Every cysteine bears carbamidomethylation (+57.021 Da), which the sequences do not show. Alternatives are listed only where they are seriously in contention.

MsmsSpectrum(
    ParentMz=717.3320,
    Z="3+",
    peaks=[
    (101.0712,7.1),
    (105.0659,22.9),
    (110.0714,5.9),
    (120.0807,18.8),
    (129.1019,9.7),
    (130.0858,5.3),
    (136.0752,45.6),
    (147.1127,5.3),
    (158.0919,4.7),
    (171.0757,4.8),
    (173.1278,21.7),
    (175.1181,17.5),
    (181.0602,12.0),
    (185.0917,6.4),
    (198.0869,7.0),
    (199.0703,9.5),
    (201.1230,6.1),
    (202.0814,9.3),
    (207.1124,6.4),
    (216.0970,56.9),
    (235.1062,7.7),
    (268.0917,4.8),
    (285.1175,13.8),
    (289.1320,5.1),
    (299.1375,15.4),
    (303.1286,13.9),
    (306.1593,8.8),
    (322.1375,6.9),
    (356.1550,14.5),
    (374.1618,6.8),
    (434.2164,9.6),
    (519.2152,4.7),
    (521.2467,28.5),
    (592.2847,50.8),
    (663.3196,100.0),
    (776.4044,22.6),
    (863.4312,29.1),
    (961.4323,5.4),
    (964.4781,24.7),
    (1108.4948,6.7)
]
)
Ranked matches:
- SQSAYAFDNTTTSIAASQMR, 99%
Modified residues: none
Calculated mass: 2148.9746 Da
Bonds covered: 12 of 19
Precursor neutral mass: 2148.974 Da
Matched peaks: 101.0712 imm. Q, 120.0807 imm. F, 136.0752 imm. Y, 158.0919 y1-NH3+, 173.1278 internal SI-CO, 175.1181 y1+, 198.0869 b2-H2O+, 199.0703 b2-NH3+, 201.1230 internal SI, 207.1124 internal AY-CO, 216.0970 b2+, 235.1062 internal AY, 285.1175 b3-H2O+, 289.1320 y2-NH3+, 303.1286 b3+, 306.1593 y2+, 322.1375 internal SAY, 356.1550 b4-H2O+, 374.1618 b4+, 434.2164 y3+, 519.2152 b5-H2O+, 521.2467 y4+, 592.2847 y5+, 663.3196 y6+, 776.4044 y7+, 863.4312 y8+, 964.4781 y9+

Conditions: Enzyme: trypsin. The mass spectrometer used for acquisition was Q Exactive. Fragment m/z values are singly charged equivalents where a charge could be assigned, and as recorded otherwise.